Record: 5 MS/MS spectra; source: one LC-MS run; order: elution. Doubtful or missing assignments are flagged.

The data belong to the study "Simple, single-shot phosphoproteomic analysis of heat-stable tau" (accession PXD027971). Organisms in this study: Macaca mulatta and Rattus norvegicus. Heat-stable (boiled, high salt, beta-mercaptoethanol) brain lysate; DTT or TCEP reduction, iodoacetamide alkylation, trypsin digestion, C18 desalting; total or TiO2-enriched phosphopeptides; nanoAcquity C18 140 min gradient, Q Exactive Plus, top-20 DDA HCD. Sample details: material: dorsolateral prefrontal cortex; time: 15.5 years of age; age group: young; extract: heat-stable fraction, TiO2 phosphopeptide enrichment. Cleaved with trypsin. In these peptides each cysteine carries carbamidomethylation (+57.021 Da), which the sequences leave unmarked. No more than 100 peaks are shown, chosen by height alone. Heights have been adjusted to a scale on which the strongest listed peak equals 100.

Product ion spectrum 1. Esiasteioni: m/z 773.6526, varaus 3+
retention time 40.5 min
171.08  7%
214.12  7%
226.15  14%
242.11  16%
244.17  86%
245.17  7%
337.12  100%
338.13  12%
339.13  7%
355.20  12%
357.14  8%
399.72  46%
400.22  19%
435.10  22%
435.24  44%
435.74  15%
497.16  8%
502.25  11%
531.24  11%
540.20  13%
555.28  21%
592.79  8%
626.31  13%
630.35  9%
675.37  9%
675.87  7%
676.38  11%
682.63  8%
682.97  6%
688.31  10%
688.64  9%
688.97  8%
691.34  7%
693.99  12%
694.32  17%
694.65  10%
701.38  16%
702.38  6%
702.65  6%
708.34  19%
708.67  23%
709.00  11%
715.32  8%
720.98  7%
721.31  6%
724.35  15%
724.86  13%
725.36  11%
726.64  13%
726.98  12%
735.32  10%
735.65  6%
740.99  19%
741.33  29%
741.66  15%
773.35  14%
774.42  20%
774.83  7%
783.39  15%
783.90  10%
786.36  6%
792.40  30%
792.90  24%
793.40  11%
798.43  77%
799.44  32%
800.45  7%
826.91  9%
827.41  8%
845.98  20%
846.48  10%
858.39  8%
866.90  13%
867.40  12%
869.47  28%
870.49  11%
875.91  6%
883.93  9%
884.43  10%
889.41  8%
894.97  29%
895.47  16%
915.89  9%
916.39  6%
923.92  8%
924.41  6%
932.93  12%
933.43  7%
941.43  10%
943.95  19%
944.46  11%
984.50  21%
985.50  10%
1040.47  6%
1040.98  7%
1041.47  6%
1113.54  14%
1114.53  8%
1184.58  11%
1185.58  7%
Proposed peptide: AS[+79.9663]TDNS[+79.9663]PSSKAEDAPAKEEPK
Probability: 45%
Other possibilities: AS[+79.9663]TDNSPS[+79.9663]SKAEDAPAKEEPK (confidence 15%); AS[+79.9663]TDNSPSS[+79.9663]KAEDAPAKEEPK (confidence 10%); AST[+79.9663]DNS[+79.9663]PSSKAEDAPAKEEPK (confidence 10%)
Marked peaks (best match): y2-H2O (226.15), b3-H3PO4 (242.11), y2 (244.17), y2 isotope (245.17), y3-H2O (355.20), b4-H3PO4 (357.14), y7++ (399.72), y7++ isotope (400.22), y8++ (435.24), y8++ isotope (435.74), y4 (502.25), internal PAKEE (555.28), y11++ (592.79), y5 (630.35), y13-H2O++ (691.34), y6 (701.38), y6 isotope (702.38), parent-H3PO4+++ (740.99), parent-H3PO4+++ isotope (741.33), parent-H3PO4+++ 2nd isotope (741.66), y15-H2O++ (783.39), y15-H2O++ isotope (783.90), y15++ (792.40), y15++ isotope (792.90), y15++ 2nd isotope (793.40), y7 (798.43), y7 isotope (799.44), y16-H3PO4++ (826.91), y16-H3PO4++ isotope (827.41), y16-H2O++ (866.90), y16-H2O++ isotope (867.40), y8 (869.47), y16++ (875.91), y17-H3PO4++ (883.93), y17-H3PO4++ isotope (884.43), y17-H2O++ (923.92), y17-NH3++ (924.41), y17++ (932.93), y17++ isotope (933.43), y18-H3PO4++ (941.43), y9 (984.50), y9 isotope (985.50), y10 (1113.54), y11 (1184.58), y11 isotope (1185.58)

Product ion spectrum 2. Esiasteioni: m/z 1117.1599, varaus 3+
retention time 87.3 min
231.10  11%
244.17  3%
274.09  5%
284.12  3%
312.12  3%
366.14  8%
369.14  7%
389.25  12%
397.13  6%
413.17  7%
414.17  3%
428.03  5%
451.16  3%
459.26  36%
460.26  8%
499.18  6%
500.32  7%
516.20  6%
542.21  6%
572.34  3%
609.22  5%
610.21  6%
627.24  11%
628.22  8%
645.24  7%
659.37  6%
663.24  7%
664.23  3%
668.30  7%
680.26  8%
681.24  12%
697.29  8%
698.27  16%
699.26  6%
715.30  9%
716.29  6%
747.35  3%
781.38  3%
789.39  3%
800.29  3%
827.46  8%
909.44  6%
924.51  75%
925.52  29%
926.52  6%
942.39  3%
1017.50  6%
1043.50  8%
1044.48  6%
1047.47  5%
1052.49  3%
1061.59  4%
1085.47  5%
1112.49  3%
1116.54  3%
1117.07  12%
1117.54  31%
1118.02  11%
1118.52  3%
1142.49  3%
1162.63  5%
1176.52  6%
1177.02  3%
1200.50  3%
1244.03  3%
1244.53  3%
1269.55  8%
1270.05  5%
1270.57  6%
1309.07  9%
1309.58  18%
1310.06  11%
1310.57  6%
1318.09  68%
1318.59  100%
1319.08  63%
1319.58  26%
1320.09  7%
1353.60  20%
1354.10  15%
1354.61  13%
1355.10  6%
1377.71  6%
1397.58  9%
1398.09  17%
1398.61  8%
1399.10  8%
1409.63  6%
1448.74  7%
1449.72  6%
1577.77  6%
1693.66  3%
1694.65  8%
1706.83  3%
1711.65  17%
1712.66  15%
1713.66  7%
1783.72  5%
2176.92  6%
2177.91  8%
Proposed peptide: TEGNNQAPGEEEEEEEEATNTHPPASLPSQK
Probability: 99%
PTMs: none
Monoisotopic mass: 3348.4502 Da
Marked peaks: b2 (231.10), internal PGE (284.12), internal PGEE (413.17), internal GNNQ (414.17), y4 (459.26), y4 isotope (460.26), b5-NH3 (499.18), b5 (516.20), y5 (572.34), b6-NH3 (627.24), y6 (659.37), b7-H2O (697.29), b7-NH3 (698.27), b7 (715.30), y15++ (789.39), y8 (827.46), y17-H2O++ (909.44), y9 (924.51), y9 isotope (925.52), y19++ (1047.47), y10 (1061.59), y11 (1162.63), y21++ (1176.52), y21++ isotope (1177.02), y23++ (1269.55), y23++ isotope (1270.05), y24-H2O++ (1309.07), y24-NH3++ (1309.58), y24++ (1318.09), y24++ isotope (1318.59), y24++ 2nd isotope (1319.08), y24++ 3rd isotope (1319.58), y25++ (1353.60), y25++ isotope (1354.10), y25++ 2nd isotope (1354.61), y25++ 3rd isotope (1355.10), y13 (1377.71), y14 (1448.74), y15 (1577.77), y16 (1706.83)

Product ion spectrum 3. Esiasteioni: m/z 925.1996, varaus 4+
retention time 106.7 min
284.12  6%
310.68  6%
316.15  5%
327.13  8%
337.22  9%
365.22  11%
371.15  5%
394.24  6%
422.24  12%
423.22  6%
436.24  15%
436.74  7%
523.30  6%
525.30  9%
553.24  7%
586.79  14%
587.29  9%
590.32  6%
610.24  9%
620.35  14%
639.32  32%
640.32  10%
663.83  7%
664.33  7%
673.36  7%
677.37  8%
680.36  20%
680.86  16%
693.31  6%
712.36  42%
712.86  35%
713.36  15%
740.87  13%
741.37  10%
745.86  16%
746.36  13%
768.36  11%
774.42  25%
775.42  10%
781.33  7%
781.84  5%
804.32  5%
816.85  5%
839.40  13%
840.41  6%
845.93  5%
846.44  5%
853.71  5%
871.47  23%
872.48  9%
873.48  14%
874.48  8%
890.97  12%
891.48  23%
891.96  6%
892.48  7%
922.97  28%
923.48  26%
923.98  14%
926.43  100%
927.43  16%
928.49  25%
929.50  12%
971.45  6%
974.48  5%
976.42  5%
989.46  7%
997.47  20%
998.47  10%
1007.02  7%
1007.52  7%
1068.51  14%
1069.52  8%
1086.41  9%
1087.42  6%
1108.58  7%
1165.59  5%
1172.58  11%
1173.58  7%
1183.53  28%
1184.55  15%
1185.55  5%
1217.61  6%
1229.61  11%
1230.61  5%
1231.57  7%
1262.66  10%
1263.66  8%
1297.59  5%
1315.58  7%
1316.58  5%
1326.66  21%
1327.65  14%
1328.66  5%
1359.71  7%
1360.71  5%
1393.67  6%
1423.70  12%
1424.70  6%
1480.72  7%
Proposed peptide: EKVVS[+79.9663]PPATPDNPADSPAPGPLGPPGPM[+15.9949]GPPGPPGPPR
Probability: 99%
PTMs: phosphorylation on S5 and oxidation on M28
Monoisotopic mass: 3696.7647 Da
Marked peaks: internal PAD (284.12), y6++ (310.68), internal PDN (327.13), internal PGPL (365.22), internal PADS (371.15), internal PGPLG (422.24), y9++ (436.24), y9++ isotope (436.74), y5 (523.30), b5-H3PO4 (525.30), internal PPGPM[+15.9949]G (553.24), y12++ (586.79), y12++ isotope (587.29), internal PDNPAD (610.24), y6 (620.35), y14++ (663.83), y14++ isotope (664.33), y7 (677.37), y15-CH4SO++ (680.36), y15-CH4SO++ isotope (680.86), y15++ (712.36), y15++ isotope (712.86), y15++ 2nd isotope (713.36), y16++ (740.87), y16++ isotope (741.37), y8 (774.42), y8 isotope (775.42), y18++ (845.93), y18++ isotope (846.44), y9 (871.47), y9 isotope (872.48), y20-CH4SO++ (890.97), b9-H3PO4 (891.48), b9-H3PO4 isotope (892.48), y20++ (922.97), y20++ isotope (923.48), y20++ 2nd isotope (923.98), y10 (928.49), y10 isotope (929.50), b9-H2O (971.45), b9 (989.46), y22++ (1007.02), y22++ isotope (1007.52), b10-H2O (1068.51), b10-H2O isotope (1069.52), y12-CH4SO (1108.58), y12 (1172.58), y12 isotope (1173.58), b11-H2O (1183.53), b12-H3PO4 (1217.61), y13 (1229.61), y13 isotope (1230.61), y14-CH4SO (1262.66), y14-CH4SO isotope (1263.66), b12 (1315.58), b12 isotope (1316.58), y14 (1326.66), y14 isotope (1327.65), y14 2nd isotope (1328.66), y15-CH4SO (1359.71), y15-CH4SO isotope (1360.71), y15 (1423.70), y15 isotope (1424.70), y16 (1480.72)

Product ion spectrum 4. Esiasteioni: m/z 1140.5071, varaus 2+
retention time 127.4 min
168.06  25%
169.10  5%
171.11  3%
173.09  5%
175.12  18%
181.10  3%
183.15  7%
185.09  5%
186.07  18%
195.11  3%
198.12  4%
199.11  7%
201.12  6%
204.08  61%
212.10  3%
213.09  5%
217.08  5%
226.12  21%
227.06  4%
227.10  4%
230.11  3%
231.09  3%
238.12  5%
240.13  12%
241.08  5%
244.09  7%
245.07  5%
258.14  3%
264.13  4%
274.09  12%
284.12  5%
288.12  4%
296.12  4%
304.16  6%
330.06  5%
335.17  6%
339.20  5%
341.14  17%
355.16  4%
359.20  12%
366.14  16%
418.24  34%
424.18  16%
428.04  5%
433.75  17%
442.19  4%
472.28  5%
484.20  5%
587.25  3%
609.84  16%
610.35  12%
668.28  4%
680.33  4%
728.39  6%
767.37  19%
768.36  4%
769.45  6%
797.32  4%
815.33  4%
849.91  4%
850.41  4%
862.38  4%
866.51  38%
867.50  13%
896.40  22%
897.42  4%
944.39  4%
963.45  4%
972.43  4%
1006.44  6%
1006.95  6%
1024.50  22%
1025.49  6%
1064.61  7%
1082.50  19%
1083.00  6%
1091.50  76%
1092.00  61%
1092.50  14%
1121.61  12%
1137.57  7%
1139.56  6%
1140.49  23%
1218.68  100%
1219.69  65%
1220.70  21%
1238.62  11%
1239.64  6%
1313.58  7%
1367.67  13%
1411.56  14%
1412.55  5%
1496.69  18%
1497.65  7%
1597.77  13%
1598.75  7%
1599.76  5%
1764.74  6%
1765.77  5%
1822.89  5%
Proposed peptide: GLS[+79.9663]EDTTEETLKESFDGSVR
Probability: 85%
PTMs: phosphorylation on S3
Monoisotopic mass: 2278.9842 Da
Marked peaks: b2 (171.11), y1 (175.12), b3-H3PO4 (240.13), y4 (418.24), b5-H3PO4 (484.20), y6 (680.33), y7 (767.37), y7 isotope (768.36), b8-H3PO4 (815.33), y15++ (849.91), y15++ isotope (850.41), y8 (896.40), b9-H3PO4 (944.39), y18-H3PO4++ (1006.44), y18-H3PO4++ isotope (1006.95), y9 (1024.50), parent-H3PO4++ (1091.50), parent-H3PO4++ isotope (1092.00), parent-H3PO4++ 2nd isotope (1092.50), y10 (1137.57), parent++ (1140.49), y11 (1238.62), y11 isotope (1239.64), y12 (1367.67), y13 (1496.69), y14 (1597.77)

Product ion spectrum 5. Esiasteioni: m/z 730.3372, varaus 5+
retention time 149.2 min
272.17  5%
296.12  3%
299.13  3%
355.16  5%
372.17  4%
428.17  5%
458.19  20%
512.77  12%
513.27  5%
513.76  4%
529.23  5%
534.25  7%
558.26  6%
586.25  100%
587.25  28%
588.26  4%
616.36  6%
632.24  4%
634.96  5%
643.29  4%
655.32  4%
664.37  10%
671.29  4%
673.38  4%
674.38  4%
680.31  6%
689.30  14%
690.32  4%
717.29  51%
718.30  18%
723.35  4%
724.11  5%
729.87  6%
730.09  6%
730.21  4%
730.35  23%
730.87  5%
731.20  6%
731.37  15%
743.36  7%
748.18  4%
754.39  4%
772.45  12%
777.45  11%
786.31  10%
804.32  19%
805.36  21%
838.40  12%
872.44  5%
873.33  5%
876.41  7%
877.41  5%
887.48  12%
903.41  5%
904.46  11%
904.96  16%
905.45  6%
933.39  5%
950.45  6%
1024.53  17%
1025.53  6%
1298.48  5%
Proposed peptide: RGEDAGMSSEDDGLPRS[+79.9663]PPEM[+15.9949]SLLHDVGPGTTIK
Probability: 65%
Other possibilities: RGEDAGMSS[+79.9663]EDDGLPRSPPEM[+15.9949]SLLHDVGPGTTIK (confidence 15%); RGEDAGMS[+79.9663]SEDDGLPRSPPEM[+15.9949]SLLHDVGPGTTIK (confidence 5%)
Marked peaks (best match): b4 (458.19), y10++ (512.77), y10++ isotope (513.27), b5 (529.23), a6 (558.26), b6 (586.25), b6 isotope (587.25), b6 2nd isotope (588.26), y6 (616.36), y7 (673.38), y7 isotope (674.38), a7 (689.30), b7 (717.29), b7 isotope (718.30), y20+++ (743.36), y8 (772.45), b8-H2O (786.31), b8 (804.32), y23+++ (838.40), y9 (887.48), y17++ (904.46), y17++ isotope (904.96), y17++ 2nd isotope (905.45), y10 (1024.53), y10 isotope (1025.53)